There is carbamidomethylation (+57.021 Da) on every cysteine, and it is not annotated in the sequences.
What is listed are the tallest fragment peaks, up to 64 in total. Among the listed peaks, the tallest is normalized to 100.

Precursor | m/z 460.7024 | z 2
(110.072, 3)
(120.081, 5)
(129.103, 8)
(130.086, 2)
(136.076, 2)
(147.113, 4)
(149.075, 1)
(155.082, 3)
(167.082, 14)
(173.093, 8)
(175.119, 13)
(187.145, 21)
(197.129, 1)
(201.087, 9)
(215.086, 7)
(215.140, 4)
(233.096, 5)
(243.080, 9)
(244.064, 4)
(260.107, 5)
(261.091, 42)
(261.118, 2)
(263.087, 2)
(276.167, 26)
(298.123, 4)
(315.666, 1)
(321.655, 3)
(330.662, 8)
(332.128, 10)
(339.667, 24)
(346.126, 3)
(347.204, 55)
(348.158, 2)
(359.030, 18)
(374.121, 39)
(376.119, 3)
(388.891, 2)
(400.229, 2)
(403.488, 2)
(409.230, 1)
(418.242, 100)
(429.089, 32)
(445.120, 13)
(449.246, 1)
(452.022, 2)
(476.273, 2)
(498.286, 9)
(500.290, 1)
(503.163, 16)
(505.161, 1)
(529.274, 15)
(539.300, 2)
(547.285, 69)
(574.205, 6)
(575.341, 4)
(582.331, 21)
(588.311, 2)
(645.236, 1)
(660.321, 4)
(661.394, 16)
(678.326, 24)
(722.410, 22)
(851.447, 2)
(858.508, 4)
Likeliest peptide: [Gln->pyro-Glu]-QMMEAATR (very high)
Precursor error: +1.2 ppm; Intensity explained: 67%; Protein: U4/U6 small nuclear ribonucleoprotein Prp3 (PRPF3, O43395); Protein positions: 144-151; Precursor neutral mass: 919.390 Da; Order taken from the database: Q1-M2
Identified fragments: 175.12 y1, 276.17 y2, 347.20 y3, 418.24 y4, 547.29 y5, 678.33 y6, 339.67 y6++, 243.08 b2, 374.12 b3, 503.16 b4, 574.21 b5, 645.24 b6, 400.23 y4-H2O, 529.27 y5-H2O, 660.32 y6-H2O, 330.66 y6-H2O++, 215.09 a2, 346.13 a3, 155.08 AT-H2O internal, 173.09 AT internal, 201.09 EA internal, 233.10 ME-CO internal, 261.09 ME internal, 263.09 MM internal, 332.13 MEA internal

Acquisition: The specimen is from Homo sapiens. The proteins underwent trypsin digestion. Fragmentation = HCD.